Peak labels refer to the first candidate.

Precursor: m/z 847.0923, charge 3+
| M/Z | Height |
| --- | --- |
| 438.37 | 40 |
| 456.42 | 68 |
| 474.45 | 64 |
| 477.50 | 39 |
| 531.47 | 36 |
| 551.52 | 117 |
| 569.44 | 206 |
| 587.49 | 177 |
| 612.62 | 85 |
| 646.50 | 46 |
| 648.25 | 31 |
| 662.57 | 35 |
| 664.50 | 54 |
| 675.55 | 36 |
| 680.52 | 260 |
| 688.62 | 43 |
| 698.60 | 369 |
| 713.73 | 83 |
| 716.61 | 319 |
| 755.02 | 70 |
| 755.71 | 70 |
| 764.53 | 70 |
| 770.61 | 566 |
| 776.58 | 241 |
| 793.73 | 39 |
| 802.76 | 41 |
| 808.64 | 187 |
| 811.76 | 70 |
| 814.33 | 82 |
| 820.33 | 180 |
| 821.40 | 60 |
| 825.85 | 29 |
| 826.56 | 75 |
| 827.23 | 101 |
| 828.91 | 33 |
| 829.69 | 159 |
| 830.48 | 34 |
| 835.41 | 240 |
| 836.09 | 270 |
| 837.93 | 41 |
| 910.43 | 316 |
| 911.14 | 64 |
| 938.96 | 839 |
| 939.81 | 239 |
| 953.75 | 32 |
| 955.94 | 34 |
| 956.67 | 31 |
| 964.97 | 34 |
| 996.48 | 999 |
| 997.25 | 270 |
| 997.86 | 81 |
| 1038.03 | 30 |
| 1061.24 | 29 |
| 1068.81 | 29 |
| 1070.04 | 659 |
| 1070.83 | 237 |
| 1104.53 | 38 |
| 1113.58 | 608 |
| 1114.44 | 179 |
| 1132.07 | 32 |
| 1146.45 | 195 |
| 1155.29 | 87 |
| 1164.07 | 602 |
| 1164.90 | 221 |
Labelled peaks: y5 (612.62), y19^3+ (713.73), y13^2+ (755.02), y22^3+ (814.33), y16^2+ (910.43), y17^2+ (938.96), y18^2+ (996.48), b11 (1146.45), y21^2+ (1164.07)
Ranking: {"VNTSFDGPNVDVLIDM(+15.99)GHPLLNR": 0.90}
Mods: oxidation on M16
Theoretical neutral mass: 2538.2537 Da
Observed mass: 2538.255 Da
Order not shown by the fragments: T3-S4, P8-V10, V12-H18, P19-R23

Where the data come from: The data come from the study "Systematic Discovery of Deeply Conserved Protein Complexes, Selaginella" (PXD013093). Derived from Selaginella moellendorffii. The sample: run type: fraction series; material: green tissue; extract: native protein extract, size exclusion chromatography; fraction: SEC fraction 20. The digestion used trypsin. Acquisition was done on Orbitrap Fusion Lumos. The fragment scans are low resolution (about ±0.5 m/z).